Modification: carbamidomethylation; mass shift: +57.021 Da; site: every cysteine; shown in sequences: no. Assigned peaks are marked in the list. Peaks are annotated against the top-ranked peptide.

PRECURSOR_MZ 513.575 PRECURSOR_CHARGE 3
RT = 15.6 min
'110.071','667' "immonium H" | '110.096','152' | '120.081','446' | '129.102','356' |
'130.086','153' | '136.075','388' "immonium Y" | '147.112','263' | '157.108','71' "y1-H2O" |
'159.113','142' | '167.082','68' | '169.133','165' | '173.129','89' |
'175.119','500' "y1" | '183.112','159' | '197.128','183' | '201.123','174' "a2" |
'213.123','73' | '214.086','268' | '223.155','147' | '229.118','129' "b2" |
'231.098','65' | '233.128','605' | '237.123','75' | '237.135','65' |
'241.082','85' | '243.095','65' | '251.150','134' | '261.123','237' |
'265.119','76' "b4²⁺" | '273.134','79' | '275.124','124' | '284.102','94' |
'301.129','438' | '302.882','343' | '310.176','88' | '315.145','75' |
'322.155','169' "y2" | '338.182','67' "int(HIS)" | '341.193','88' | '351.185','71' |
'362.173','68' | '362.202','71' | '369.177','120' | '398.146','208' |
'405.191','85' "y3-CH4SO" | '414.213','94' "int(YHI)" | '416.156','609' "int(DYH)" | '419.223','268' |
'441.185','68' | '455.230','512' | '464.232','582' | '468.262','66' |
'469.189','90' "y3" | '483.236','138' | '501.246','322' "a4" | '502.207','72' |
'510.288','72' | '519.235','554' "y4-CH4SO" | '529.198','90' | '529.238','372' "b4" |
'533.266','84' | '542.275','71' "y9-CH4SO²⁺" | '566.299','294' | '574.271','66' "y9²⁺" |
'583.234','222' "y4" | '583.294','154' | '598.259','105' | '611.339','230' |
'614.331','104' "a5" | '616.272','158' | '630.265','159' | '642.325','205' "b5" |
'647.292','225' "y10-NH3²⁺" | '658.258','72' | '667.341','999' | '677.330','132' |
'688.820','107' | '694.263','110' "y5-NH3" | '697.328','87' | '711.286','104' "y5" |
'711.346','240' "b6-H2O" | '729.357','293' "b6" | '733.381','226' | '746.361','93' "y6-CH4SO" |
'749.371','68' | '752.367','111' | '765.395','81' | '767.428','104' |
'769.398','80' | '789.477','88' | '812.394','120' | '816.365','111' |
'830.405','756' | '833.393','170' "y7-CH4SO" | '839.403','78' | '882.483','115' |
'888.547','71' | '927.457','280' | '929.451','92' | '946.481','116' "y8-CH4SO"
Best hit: LDYHISVQNM[Oxidation]M[Oxidation]R, probability 99%
Theoretical neutral mass: 1537.7017 Da; Share of listed intensity explained: 33%; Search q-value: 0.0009; Protein's organism: Mus musculus; Observed mass: 1537.703 Da; Order not shown by the fragments: L1-D2

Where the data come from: Derived from Mus musculus. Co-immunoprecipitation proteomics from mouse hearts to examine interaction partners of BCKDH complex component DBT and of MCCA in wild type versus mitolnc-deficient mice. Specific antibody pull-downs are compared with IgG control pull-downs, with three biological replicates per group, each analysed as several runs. Protease: trypsin. Instrument: Q Exactive; fragmentation: HCD.